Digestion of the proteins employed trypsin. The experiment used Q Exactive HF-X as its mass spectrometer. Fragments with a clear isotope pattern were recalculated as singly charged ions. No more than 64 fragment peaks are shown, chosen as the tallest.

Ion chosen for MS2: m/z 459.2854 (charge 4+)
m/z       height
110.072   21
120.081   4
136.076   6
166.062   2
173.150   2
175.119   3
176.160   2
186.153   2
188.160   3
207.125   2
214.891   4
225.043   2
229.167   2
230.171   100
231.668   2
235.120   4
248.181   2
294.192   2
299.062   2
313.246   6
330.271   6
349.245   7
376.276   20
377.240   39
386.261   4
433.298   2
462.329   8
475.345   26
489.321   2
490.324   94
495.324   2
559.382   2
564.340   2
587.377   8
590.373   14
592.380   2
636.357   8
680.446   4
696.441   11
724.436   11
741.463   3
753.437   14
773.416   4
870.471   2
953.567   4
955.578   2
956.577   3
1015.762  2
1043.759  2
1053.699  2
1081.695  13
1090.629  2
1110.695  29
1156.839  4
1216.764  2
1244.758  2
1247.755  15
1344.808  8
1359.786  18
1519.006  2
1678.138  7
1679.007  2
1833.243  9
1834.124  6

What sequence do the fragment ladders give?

The neutral mass calculated from the precursor m/z 459.2854 and charge 4+ is 1833.112 Da.

y ions in order from the C-terminus, measured from water plus a proton (19.018):
y1 376.276: +357.258 = K(+229.16)
y2 475.345: +99.069 = V
y3 590.373: +115.028 = D
y4 753.437: +163.064 = Y
y5 1110.695: +357.258 = K(+229.16)
y6 1247.755: +137.060 = H
y7 1344.808: +97.053 = P
Remaining mass between the last y ion and MH+: 489.31 = tentatively F + L/I, after taking off the terminal +229.16, order unknown

Reading from the N-terminal end, the b series starts at a proton (1.007):
b1 377.240: +376.233 = F with the terminal +229.16
b2 490.324: +113.084 = L/I
b3 587.377: +97.053 = P
b4 724.436: +137.059 = H
b5 1081.695: +357.259 = K(+229.16)
b6 1244.758: +163.063 = Y
b7 1359.786: +115.028 = D
The gap from the last b ion to the whole peptide (MH+, less water) is 456.32, which corresponds to tentatively K(+229.16) + V, order unknown

We match the spectrum to (+229.16)-FLPHK(+229.16)YDVK(+229.16), calculated mass 1833.112 Da. The mass differences alone cannot distinguish L from I.

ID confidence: 99%
Peak annotations: y1 376.276, y2 475.345, y3 590.373, y4 753.437, y5 1110.695, y6 1247.755, y7 1344.808, b1 377.240, b2 490.324, b3 587.377, b4 724.436, b5 1081.695, b6 1244.758, b7 1359.786, a1 349.245, a2 462.329, a3 559.382, a4 696.441, a5 1053.699, a6 1216.764, prec 1834.124, int(PH-CO) 207.125, int(PH) 235.120, int(HK(+229.16)) 495.324, int(PHK(+229.16)) 592.380, int(K(+229.16)YD) 636.357, int(HK(+229.16)YD) 773.416, int(PHK(+229.16)YD) 870.471, H immonium 110.072, F immonium 120.081, Y immonium 136.076, cleaved tag 230.171